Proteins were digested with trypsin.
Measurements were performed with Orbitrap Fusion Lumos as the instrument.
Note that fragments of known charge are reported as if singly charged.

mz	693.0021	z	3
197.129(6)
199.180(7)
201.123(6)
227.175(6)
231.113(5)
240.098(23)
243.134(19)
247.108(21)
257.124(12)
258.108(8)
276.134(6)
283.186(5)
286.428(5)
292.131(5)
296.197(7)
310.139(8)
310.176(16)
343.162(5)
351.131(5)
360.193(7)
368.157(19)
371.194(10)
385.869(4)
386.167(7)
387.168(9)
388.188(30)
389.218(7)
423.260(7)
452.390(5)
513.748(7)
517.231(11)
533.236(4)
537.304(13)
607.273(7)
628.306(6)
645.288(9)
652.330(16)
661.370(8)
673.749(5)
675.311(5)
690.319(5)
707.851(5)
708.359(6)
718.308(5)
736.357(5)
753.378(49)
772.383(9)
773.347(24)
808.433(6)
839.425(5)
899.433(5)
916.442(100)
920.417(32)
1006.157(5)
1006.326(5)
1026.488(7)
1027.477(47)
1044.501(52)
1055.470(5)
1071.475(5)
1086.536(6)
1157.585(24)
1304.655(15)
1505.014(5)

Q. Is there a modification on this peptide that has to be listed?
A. Yes. Modification(s): cyclisation to pyroglutamate on the N-terminus.

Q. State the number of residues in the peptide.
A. Length: 16 residues.

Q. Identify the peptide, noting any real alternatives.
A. [Gln->pyro-Glu]-QYLEQQFLQYTDNLYK, very high, 99%

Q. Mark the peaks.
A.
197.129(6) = n/a
199.180(7) = n/a
201.123(6) = n/a
227.175(6) = n/a
231.113(5) = n/a
240.098(23) = internal-EQ-H2O
243.134(19) = internal-LE
247.108(21) = a2
257.124(12) = internal-QQ
258.108(8) = internal-EQ
276.134(6) = internal-QF
283.186(5) = n/a
286.428(5) = n/a
292.131(5) = internal-QY
296.197(7) = n/a
310.139(8) = n/a
310.176(16) = y2
343.162(5) = internal-DNL
351.131(5) = n/a
360.193(7) = a3
368.157(19) = internal-EQQ-H2O
371.194(10) = internal-LEQ
385.869(4) = n/a
386.167(7) = internal-EQQ
387.168(9) = n/a
388.188(30) = b3
389.218(7) = internal-QFL
423.260(7) = y3
452.390(5) = n/a
513.748(7) = y8-H2O²⁺
517.231(11) = b4
533.236(4) = internal-EQQF
537.304(13) = y4
607.273(7) = n/a
628.306(6) = n/a
645.288(9) = b5
652.330(16) = y5
661.370(8) = n/a
673.749(5) = n/a
675.311(5) = n/a
690.319(5) = n/a
707.851(5) = y11-H2O²⁺
708.359(6) = n/a
718.308(5) = n/a
736.357(5) = y6-NH3
753.378(49) = y6
772.383(9) = y12-NH3²⁺
773.347(24) = b6
808.433(6) = n/a
839.425(5) = n/a
899.433(5) = n/a
916.442(100) = y7
920.417(32) = b7
1006.157(5) = n/a
1006.326(5) = n/a
1026.488(7) = y8-H2O
1027.477(47) = y8-NH3
1044.501(52) = y8
1055.470(5) = n/a
1071.475(5) = n/a
1086.536(6) = n/a
1157.585(24) = y9
1304.655(15) = y10
1505.014(5) = n/a